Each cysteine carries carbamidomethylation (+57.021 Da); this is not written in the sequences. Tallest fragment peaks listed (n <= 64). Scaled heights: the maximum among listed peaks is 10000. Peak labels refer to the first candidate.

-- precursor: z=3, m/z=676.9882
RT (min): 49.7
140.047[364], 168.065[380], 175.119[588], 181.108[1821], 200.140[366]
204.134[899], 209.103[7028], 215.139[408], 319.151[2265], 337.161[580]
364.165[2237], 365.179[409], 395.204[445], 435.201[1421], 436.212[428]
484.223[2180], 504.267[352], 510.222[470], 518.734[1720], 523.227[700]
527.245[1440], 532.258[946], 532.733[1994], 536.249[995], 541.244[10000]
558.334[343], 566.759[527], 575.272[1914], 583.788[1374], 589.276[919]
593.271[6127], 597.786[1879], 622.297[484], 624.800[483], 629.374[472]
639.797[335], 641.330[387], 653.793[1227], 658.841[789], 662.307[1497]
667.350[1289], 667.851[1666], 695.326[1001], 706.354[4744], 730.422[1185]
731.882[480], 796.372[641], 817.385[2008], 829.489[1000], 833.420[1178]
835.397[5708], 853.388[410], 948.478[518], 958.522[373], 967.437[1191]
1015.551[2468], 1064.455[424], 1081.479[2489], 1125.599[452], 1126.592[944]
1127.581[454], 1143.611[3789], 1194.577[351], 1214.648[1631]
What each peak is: {"y2 +GK": 204.134, "y3 +C": 364.165, "y4 +A": 435.201, "y5 +T": 536.249, "y6 +G": 593.271, "y7 +L": 706.354, "y8 +E": 835.397, "y9 +I": 948.478, "b4": 395.204, "b5 +H": 532.258, "b6 +Y": 695.326, "b7 +T": 796.372, "b8 +G": 853.388, "b9 +N": 967.437, "b9++": 484.223, "b10 +N": 1081.479, "b10++": 541.244, "b11++ +I": 597.786, "b12++ +E": 662.307, "y8-H2O": 817.385, "b10-NH3": 1064.455, "b10-NH3++": 532.733, "b11-NH3++": 589.276, "b12-NH3++": 653.793, "a5": 504.267}
ID: TGVHHYTGNNIELGTACGK, probability 99%
Mods: only the fixed ones | Calculated mass: 2027.9483 Da | Precursor mass error: -2.7 ppm | Protein: Large ribosomal subunit protein eL30 (NEMVEDRAFT_v1g180772, A7RQD8)

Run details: The sample was obtained from Nematostella vectensis. Protease used: trypsin. Acquired on Q Exactive with HCD.